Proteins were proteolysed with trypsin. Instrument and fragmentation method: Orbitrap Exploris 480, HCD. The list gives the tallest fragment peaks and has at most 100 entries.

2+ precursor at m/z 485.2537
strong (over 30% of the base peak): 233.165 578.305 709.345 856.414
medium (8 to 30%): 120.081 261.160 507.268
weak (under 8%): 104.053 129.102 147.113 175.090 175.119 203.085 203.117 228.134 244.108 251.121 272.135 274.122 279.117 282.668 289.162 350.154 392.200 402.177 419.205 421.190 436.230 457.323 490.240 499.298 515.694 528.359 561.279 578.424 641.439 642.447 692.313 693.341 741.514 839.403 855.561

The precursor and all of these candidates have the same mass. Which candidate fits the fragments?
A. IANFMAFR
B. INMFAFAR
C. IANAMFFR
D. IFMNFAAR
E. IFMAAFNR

E, peptide IFMAAFNR. The matched b and y ions number 2 for A, 3 for B, 2 for C, 6 for D and 9 for E.

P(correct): 0.99
Fragment matches:
* 709.345 = y6
* 578.305 = y5
* 233.165 = a2
* 856.414 = y7
* 120.081 = imm(F)
* 261.160 = b2
* 507.268 = y4
* 436.230 = y3
* 251.121 = internal FM-CO
* 175.119 = y1
* 104.053 = imm(M)
* 272.135 = y2-NH3
* 692.313 = y6-NH3
* 419.205 = y3-NH3
* 279.117 = internal FM
* 350.154 = internal FMA
* 203.085 = internal MA
* 274.122 = internal MAA
* 289.162 = y2
* 175.090 = internal MA-CO
* 490.240 = y4-NH3
* 561.279 = y5-NH3
* 421.190 = internal FMAA
* 392.200 = b3